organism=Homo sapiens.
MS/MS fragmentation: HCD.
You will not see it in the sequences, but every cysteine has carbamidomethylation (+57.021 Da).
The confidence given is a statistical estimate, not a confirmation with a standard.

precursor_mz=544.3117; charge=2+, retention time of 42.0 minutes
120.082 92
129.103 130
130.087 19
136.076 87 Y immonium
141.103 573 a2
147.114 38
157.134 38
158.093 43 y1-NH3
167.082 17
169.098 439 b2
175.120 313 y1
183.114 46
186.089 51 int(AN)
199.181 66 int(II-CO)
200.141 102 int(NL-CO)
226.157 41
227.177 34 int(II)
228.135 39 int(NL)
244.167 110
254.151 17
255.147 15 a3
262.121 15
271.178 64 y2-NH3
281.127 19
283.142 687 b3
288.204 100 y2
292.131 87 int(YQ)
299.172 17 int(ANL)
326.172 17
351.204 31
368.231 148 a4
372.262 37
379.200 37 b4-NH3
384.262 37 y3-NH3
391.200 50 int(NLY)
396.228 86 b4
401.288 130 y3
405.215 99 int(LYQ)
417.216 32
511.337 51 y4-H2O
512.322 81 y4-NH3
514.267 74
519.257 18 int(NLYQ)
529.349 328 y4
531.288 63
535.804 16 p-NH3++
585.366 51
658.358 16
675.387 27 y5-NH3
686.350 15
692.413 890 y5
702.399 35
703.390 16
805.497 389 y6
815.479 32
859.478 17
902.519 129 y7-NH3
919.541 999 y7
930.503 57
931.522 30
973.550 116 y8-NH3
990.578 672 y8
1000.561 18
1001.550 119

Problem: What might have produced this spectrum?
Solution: PANLYQIIR, fairly confident, 90%

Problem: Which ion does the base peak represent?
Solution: Assignment for m/z 919.541: y7, i.e. the last 7 residues (NLYQIIR), charge 1+.

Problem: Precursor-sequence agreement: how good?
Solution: Error in ppm: -8.9 (calculated m/z 544.3166).

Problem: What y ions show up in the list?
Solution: y1, y2, y3, y4, y5, y6, y7 and y8.